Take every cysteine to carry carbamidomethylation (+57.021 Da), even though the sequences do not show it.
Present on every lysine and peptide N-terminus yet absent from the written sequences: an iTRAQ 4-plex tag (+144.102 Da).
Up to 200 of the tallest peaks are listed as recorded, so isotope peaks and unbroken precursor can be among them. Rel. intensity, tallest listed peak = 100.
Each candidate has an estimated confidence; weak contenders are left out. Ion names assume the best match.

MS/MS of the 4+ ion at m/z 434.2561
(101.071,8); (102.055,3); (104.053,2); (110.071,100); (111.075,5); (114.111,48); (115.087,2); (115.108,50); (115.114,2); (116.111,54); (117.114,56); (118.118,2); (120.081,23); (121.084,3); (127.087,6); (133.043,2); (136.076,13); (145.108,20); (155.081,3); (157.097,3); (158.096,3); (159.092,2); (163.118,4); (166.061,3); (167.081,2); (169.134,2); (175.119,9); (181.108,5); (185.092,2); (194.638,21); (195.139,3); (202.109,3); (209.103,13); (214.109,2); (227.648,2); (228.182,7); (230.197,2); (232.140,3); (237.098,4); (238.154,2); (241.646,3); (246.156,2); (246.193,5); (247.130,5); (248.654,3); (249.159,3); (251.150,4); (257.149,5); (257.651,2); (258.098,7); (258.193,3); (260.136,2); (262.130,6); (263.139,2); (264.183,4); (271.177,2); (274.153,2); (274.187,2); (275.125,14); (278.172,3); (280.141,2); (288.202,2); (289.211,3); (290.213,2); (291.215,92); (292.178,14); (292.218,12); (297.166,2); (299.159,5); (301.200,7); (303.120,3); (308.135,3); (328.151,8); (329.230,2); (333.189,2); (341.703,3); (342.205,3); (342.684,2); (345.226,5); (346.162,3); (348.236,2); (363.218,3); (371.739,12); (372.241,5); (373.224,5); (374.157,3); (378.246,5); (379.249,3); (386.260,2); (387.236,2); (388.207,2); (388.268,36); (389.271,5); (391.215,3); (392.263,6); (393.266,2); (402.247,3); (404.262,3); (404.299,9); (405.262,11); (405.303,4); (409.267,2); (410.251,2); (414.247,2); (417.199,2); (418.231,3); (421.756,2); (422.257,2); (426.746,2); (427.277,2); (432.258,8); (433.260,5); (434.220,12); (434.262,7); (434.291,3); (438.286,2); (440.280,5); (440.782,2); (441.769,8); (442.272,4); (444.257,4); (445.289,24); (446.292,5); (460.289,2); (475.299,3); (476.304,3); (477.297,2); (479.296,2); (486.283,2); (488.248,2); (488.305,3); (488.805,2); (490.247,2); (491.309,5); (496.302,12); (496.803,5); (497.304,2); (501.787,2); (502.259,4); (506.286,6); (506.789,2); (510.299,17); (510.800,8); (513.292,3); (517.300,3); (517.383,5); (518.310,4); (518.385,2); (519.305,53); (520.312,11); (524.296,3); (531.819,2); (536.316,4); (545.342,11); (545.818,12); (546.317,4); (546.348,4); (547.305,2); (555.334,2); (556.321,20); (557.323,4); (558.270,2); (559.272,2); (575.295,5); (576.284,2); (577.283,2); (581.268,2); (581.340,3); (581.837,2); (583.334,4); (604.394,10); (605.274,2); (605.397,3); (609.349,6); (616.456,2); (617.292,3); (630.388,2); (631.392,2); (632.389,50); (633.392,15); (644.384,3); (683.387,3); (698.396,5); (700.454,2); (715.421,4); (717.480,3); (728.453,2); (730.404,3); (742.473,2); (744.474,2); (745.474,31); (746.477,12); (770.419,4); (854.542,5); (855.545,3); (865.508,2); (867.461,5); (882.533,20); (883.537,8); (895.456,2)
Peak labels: y1 +K = 291.215 | y2 +P = 388.268 | y2++ = 194.638 | y3 +G = 445.289 | y5 +AQ = 644.384 | y6 +A = 715.421 | y7++ +H = 426.746 | b1 +F = 292.178 | b2 +L = 405.262 | b3 +N = 519.305 | b4 +L = 632.389 | b5 +I = 745.474 | b6 +H = 882.533 | b6++ = 441.769 | b7++ +H = 510.299 | b8++ +A = 545.818 | b9++ +A = 581.340 | y1-NH3 = 274.187 | y3-H2O = 427.277 | y4-H2O = 555.334 | y4-NH3 = 556.321 | y6-NH3 = 698.396 | y7-NH3++ = 418.231 | b5-NH3 = 728.453 | b6-NH3 = 865.508 | b7-NH3++ = 501.787 | a1 = 264.183 | a3 = 491.309 | a4 = 604.394 | a5 = 717.480 | a6 = 854.542 | int GP-CO = 127.087 | int GP = 155.081 | int HA-CO = 181.108 | int HA = 209.103 | int HH-CO = 247.130 | int IH = 251.150 | int HH = 275.125 | int HAA = 280.141 | int HHA = 346.162 | int IHH = 388.207 | int HHAA = 417.199 | Q immonium = 101.071 | H immonium = 110.071 | F immonium = 120.081 | whole tag = 145.108 | reporter = 114.111 | reporter = 115.108 | reporter = 115.114 | reporter = 116.111 | reporter = 117.114 | H immonium iso1 = 111.075 | reporter iso1 = 118.118 | F immonium iso1 = 121.084 | y2++ iso1 = 195.139 | y1 iso1 = 292.218 | y2 iso1 = 389.271 | b6++ iso1 = 442.272 | y3 iso1 = 446.292 | b7++ iso1 = 510.800 | b3 iso1 = 520.312 | b8++ iso1 = 546.317 | y4-NH3 iso1 = 557.323 | b9++ iso1 = 581.837 | a4 iso1 = 605.397 | b4 iso1 = 633.392 | b5 iso1 = 746.477 | a6 iso1 = 855.545 | b6 iso1 = 883.537
Rank 1: FLNLIHHAAQGPK (secure, 99%)
Mods: only the fixed ones
Error: -1.6 ppm
Intensity explained: 68%
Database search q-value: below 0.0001
Organism: Mus musculus
Order not fixed by the main ion series: none

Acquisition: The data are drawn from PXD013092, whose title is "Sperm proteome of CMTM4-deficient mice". The sample derives from Mus musculus. Experimental condition: material: sperm; itraq mix: Cmtm4 knockout and wild type. The protease used was trypsin. Instrument used: Q Exactive.